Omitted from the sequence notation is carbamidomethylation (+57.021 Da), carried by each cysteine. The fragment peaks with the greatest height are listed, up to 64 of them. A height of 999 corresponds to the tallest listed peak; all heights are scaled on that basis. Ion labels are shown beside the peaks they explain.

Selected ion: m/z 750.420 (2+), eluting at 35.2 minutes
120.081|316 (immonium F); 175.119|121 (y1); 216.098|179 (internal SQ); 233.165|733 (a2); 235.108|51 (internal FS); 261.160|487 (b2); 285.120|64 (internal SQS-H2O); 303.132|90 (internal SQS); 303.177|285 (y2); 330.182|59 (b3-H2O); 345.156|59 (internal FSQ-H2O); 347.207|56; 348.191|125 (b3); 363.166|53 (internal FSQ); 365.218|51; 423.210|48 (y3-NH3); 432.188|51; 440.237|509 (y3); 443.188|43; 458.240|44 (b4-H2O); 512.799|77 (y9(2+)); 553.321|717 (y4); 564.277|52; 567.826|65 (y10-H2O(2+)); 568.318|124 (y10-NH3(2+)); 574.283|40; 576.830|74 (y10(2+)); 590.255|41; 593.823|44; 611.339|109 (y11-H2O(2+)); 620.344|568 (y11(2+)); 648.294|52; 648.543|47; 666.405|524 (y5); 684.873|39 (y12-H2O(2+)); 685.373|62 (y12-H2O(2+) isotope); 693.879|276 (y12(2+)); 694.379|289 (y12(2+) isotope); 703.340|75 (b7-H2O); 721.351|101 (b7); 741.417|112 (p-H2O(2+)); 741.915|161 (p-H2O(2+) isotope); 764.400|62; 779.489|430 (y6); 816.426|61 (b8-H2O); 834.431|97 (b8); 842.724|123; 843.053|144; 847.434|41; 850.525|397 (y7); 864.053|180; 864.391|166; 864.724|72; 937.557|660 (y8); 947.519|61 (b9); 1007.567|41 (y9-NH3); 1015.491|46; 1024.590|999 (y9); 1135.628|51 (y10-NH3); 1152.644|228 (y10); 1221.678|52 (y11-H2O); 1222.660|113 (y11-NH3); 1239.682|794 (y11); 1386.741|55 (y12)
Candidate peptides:
#1 IFSQSSALILHQR | near certain
Explained intensity: 89%; Source protein: Zinc finger protein 396 (ZNF396, Q96N95); Protein's organism: Homo sapiens

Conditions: Material from Homo sapiens was analysed. Digestion enzyme: trypsin. The data were collected using HCD fragmentation.